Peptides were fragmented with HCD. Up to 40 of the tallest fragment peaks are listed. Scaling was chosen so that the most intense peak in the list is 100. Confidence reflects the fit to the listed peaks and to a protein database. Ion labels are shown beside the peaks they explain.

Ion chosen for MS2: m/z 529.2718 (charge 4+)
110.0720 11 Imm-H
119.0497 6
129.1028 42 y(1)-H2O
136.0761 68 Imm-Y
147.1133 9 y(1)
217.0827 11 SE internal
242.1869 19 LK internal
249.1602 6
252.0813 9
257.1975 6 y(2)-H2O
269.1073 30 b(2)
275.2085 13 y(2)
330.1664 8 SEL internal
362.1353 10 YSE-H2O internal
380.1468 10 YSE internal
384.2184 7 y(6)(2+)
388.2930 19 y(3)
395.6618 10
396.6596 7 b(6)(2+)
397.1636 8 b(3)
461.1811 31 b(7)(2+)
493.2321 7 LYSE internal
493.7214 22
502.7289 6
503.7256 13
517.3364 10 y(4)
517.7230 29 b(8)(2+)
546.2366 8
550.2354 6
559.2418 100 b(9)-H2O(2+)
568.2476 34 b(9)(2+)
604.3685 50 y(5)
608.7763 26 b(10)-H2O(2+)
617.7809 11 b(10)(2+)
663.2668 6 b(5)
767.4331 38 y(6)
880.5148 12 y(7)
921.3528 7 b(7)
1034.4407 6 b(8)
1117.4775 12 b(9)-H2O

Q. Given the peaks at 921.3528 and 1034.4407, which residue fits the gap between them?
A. Here the gap is 113.0879, a match for leucine or isoleucine (L/I) with its residue mass of 113.0841.

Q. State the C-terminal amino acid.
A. It is lysine (K).

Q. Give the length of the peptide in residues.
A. 17 amino acid residues.

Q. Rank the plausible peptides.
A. {"MHQEHEELTVLYSELKK": 0.99}

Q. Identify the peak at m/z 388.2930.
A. mz=388.2930; ion=y(3); description=the last 3 residues (LKK), charge 1+

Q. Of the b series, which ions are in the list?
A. b2, b3, b5, b6, b7, b8, b9 and b10.